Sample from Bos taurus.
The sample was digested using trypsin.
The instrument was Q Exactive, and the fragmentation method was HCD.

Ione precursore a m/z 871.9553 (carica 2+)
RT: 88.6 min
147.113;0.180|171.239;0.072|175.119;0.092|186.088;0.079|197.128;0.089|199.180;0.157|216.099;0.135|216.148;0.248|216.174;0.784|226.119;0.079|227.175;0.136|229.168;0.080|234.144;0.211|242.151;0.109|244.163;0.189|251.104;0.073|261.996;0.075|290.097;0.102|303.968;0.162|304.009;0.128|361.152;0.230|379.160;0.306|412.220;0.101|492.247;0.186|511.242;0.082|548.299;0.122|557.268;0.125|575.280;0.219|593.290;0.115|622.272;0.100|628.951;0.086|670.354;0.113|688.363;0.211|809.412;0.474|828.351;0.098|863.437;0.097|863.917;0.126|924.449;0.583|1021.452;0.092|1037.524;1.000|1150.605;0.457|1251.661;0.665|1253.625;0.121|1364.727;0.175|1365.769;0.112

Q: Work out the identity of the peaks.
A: y1 (147.113) | y2 (234.144) | y5 (548.299) | y8 (809.412) | y9 (924.449) | y10 (1037.524) | y11 (1150.605) | y12 (1251.661) | y13 (1364.727) | b2 (251.104) | b3 (379.160) | b4 (492.247) | b5 (593.290) | b3-H2O (361.152) | b5-H2O (575.280) | b6-H2O (688.363) | p-NH3^2+ (863.437) | IL-CO internal (199.180) | SQ internal (216.099) | IL internal (227.175) | QL internal (242.151)

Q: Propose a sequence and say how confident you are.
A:
#1 YSQLTILDGGFNSISK: 99%

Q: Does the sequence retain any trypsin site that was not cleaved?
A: None present.

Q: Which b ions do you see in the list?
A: b2, b3, b4 and b5.